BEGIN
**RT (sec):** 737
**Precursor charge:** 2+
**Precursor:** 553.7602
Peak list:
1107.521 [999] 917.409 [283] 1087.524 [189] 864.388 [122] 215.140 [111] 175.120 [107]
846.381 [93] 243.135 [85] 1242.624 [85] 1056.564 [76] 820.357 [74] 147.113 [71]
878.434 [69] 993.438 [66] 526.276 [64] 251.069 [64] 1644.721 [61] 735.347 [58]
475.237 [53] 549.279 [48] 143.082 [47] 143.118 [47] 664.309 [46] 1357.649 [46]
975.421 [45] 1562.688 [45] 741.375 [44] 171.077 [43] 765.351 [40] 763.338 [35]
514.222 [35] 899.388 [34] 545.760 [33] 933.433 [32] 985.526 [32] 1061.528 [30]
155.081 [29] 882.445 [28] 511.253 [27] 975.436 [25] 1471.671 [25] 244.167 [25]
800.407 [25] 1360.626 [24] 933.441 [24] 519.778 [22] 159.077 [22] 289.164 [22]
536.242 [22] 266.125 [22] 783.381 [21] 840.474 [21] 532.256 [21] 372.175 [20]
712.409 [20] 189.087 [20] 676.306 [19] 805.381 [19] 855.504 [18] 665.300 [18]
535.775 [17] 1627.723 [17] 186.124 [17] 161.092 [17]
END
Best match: IEEADC(cam)KNK (0.98)
Mods: carbamidomethylation on C6 | Elemental formula: C44H75N13O18S | Calculated mass: 1105.5074 Da | Error: -1.4 ppm | Share of listed intensity explained: 17% | Backbone bonds with an ion: 6 of 8 | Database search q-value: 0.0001 | Protein: Complement component C6 (C6, P13671) | Residues: 135-143 | Species: Homo sapiens
Peak labels: 864.388 y7 | 215.140 a2 | 243.135 b2 | 147.113 y1 | 993.438 y8 | 735.347 y6 | 549.279 y4 | 664.309 y5 | 975.421 y8-H2O | 532.256 y4-NH3 | 372.175 b3

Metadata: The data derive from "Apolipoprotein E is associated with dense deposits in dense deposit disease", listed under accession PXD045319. The biological material was derived from Homo sapiens. FFPE kidney sections; glomeruli laser-microdissected, heat-extracted in Tris/zwittergent, reduced (TCEP), alkylated, trypsin/LysC digested; nanoLC C18 80-min gradient, DDA on Orbitrap Exploris 480 or Q Exactive HF. Sample details: material: laser-microdissected glomeruli (FFPE kidney biopsy); clinical group: dense deposit disease. Proteins were cut into peptides with trypsin.